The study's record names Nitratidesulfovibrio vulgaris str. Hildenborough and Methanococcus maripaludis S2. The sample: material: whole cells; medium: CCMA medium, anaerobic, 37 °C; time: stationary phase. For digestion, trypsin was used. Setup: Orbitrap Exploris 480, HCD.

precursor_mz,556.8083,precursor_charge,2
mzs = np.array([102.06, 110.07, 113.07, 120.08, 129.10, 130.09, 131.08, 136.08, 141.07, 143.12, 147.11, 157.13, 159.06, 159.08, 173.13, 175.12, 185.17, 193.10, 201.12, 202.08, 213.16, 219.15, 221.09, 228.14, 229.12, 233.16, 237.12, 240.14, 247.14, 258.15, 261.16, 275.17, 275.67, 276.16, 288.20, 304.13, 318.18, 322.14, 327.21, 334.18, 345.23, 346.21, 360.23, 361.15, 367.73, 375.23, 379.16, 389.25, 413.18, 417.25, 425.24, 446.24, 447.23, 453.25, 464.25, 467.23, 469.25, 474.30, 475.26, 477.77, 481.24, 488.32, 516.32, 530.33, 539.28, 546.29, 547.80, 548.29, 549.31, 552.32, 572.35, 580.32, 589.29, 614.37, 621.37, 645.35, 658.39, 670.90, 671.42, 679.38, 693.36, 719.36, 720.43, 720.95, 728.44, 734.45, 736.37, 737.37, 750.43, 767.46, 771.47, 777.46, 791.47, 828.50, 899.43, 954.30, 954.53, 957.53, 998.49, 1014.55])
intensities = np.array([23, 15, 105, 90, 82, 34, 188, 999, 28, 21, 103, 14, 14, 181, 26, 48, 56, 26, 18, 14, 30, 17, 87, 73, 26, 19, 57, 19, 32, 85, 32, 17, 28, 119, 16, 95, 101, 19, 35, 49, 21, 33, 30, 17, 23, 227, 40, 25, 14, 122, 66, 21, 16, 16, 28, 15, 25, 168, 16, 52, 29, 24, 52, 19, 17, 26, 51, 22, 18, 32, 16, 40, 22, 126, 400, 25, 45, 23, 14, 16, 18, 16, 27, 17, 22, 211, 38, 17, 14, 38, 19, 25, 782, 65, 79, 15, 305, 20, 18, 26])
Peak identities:
y1 +K	147.11
y2 +E	276.16
y3 +V	375.23
y4 +V	474.30
y5 +F	621.37
y6 +L	734.45
y6++	367.73
y7 +G	791.47
y8 +Y	954.53
y8++	477.77
b2 +GT	159.08
b3 +Y	322.14
b4 +G	379.16
y1-H2O	129.10
y1-NH3	130.09
y2-H2O	258.15
y8-NH3++	469.25
b2-H2O	141.07
b3-H2O	304.13
b4-H2O	361.15
a2	131.08
precursor-H2O++	547.80
precursor-NH3++	548.29
internal YG-CO	193.10
internal VE-CO	201.12
internal FV-CO	219.15
internal YG	221.09
internal VE	229.12
internal LF-CO	233.16
internal FV	247.14
internal LF	261.16
internal GLF	318.18
internal YGL	334.18
internal FVV	346.21
internal LFV	360.23
internal GLFV	417.25
internal FVVE	475.26
E immonium	102.06
F immonium	120.08
Y immonium	136.08
Candidate: GTYGLFVVEK (very strong)
Modified residues: none
Chemical formula: C53H81N11O15
Calculated monoisotopic mass: 1111.5914 Da
Matched intensity: 73%